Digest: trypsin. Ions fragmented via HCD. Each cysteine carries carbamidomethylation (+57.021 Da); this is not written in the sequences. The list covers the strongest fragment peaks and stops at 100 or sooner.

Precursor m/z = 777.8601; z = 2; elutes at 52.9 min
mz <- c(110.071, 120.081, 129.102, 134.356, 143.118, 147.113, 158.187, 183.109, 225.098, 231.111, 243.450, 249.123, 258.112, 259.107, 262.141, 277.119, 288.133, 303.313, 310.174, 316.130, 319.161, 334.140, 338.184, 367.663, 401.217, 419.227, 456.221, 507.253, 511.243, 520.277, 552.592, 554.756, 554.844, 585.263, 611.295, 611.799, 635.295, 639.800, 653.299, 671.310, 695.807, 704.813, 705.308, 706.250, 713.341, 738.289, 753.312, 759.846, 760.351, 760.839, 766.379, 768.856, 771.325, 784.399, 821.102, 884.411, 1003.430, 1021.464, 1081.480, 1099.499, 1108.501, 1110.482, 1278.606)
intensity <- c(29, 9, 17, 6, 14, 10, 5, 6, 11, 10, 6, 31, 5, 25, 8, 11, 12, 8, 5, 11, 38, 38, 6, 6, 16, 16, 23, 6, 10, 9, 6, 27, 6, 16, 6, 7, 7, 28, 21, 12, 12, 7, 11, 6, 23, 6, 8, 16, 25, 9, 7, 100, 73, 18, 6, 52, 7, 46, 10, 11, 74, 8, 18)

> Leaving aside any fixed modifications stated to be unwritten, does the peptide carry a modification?
No, none.

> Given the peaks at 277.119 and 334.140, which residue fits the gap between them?
Difference 57.021, in line with glycine (G) (residue mass 57.021).

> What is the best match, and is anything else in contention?
EFGISHLGEEHGDK
Probability: 99%

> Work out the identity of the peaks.
H immonium 110.071, F immonium 120.081, y1-H2O 129.102, y1 147.113, int(SH) 225.098, a2 249.123, b2-H2O 259.107, y2 262.141, b2 277.119, b3-H2O 316.130, y3 319.161, b3 334.140, int(ISH) 338.184, y4 456.221, y9^2 511.243, y10^2 554.756, y5 585.263, y11^2 611.295, y11^2+i 611.799, y12^2 639.800, b6-H2O 653.299, b6 671.310, b13-H2O^2 695.807, b13^2 704.813, y13^2 713.341, y7-H2O 753.312, b7-H2O 766.379, precursor-H2O^2 768.856, y7 771.325, b7 784.399, y8 884.411, y9 1021.464, b10-H2O 1081.480, b10 1099.499, y10 1108.501, y12 1278.606